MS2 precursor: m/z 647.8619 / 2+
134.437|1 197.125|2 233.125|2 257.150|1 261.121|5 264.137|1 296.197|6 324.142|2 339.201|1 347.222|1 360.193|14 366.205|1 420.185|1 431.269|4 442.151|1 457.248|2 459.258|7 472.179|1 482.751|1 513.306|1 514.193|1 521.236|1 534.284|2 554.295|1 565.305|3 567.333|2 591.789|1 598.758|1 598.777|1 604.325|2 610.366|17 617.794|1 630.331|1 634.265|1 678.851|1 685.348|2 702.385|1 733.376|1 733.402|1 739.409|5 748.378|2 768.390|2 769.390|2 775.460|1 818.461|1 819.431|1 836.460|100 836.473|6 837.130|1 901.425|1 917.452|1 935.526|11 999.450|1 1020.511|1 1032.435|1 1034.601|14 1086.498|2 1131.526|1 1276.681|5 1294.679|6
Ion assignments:
- a2, 233.125
- b2, 261.121
- internal-PVV, 296.197
- internal-PIQ, 339.201
- b3, 360.193
- b4, 459.258
- y4, 513.306
- y5, 610.366
- b6, 685.348
- y6, 739.409
- y7-H2O, 818.461
- y7-NH3, 819.431
- y7, 836.460
- y8, 935.526
- y9, 1034.601
Sequence: YPVVPEPIQPR, 99%
Modified residues: none
Elemental formula: C61H95N15O16
Monoisotopic mass: 1293.7081 Da
Bonds covered: 6 of 10
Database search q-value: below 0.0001
Order not shown by the fragments: Y1-P2, I8-R11

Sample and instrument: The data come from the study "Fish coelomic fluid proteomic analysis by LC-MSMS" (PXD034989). Proteolysis: trypsin. MS/MS acquired on timsTOF Pro.